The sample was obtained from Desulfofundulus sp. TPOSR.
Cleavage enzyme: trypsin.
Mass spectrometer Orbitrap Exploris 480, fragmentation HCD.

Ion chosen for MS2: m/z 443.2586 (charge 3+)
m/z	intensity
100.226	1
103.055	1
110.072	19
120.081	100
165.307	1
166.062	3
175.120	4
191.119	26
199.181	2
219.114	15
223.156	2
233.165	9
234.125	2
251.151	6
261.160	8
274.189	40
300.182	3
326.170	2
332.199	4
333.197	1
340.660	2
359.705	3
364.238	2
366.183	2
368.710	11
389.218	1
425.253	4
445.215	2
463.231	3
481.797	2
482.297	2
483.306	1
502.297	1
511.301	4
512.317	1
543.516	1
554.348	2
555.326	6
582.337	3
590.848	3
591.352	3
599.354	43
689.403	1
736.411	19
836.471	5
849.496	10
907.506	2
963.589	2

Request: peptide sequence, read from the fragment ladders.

Precursor at m/z 443.2586 and 3+, hence neutral mass 1326.754 Da.

The y series goes from the C-terminus, and its starting value is water plus a proton (19.018):
y1 175.120: +156.102 = R
y2 274.189: +99.069 = V
y3 389.218: +115.029 = D
y4 502.297: +113.079 = L/I
y5 599.354: +97.057 = P
y6 736.411: +137.057 = H
y7 849.496: +113.085 = L/I
Final y -> MH+: 478.27 = unidentified residues

We read the b series from the N-terminus, starting from a proton (1.007):
b2 219.114: +218.107 = possibly A + F
b3 366.183: +147.069 = F

Given the precursor mass, the b ion at 366.183 and the y ion at 849.496 break bonds that are 113.09 apart: L/I

The steps fix [218.107]FLLHPLDVR, where a mass stands for residues that they leave open. Each L may be isoleucine.

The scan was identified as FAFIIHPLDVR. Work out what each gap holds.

The gap of 218.107 is FA, calculated 218.106.
Peptide mass: 1326.745 Da (calculated).

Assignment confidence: 0.99
Assigned peaks: {"immonium H": 110.072, "immonium F": 120.081, "y1": 175.120, "a2": 191.119, "b2": 219.114, "internal-IH-CO": 223.156, "internal-FI-CO": 233.165, "internal-IH": 251.151, "internal-FI": 261.160, "y2": 274.189, "y5^2": 300.182, "internal-PLD": 326.170, "internal-AFI": 332.199, "y6-H2O^2": 359.705, "internal-IIH": 364.238, "b3": 366.183, "y6^2": 368.710, "y3": 389.218, "y7^2": 425.253, "internal-HPLD": 463.231, "y8^2": 481.797, "y8^2 M+1": 482.297, "y4": 502.297, "internal-FIIH": 511.301, "y9^2": 555.326, "y10-NH3^2": 582.337, "y10^2": 590.848, "y10^2 M+1": 591.352, "y5": 599.354, "y6": 736.411, "y7": 849.496}